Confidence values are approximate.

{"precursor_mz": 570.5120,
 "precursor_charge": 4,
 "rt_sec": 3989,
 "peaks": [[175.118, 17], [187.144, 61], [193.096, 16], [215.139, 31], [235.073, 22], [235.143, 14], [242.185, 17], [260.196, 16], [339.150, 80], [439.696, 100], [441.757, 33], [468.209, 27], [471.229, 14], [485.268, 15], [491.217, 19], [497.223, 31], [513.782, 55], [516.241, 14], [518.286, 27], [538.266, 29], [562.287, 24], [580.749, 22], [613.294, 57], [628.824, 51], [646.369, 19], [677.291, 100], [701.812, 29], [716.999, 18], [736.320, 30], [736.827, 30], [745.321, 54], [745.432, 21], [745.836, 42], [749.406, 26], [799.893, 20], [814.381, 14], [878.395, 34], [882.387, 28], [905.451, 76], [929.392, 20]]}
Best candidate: YKDESDREHLESLPEM[Oxidation]ER
Confidence: good
Could also be: nothing close
Chemical formula: C94H147N27O37S
Monoisotopic mass: 2278.0172 Da
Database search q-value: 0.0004
Source protein: RNA polymerase-associated protein RTF1 (RTF1, P53064)
Protein positions: 86-103
Neutral mass: 2278.019 Da
Fragment assignments:
- 175.118: y1
- 339.150: y5(2+)
- 468.209: b11(3+)
- 497.223: b12(3+)
- 516.241: y4-CH4SO
- 580.749: b9(2+)
- 613.294: y5-CH4SO
- 677.291: y5
- 701.812: b11(2+)
- 736.320: b12-H2O(2+)
- 736.827: b12-NH3(2+)
- 745.321: b12(2+)

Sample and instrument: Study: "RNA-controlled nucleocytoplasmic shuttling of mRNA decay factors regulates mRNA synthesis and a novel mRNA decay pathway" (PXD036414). Origin (species): Saccharomyces cerevisiae. Conditions of this sample: treatment: anti-FLAG pull-down (bait Xrn1-FLAG); extract: SDS-PAGE in-gel tryptic digest. Protein digestion was performed with trypsin. How were the spectra acquired? On Q Exactive, using HCD.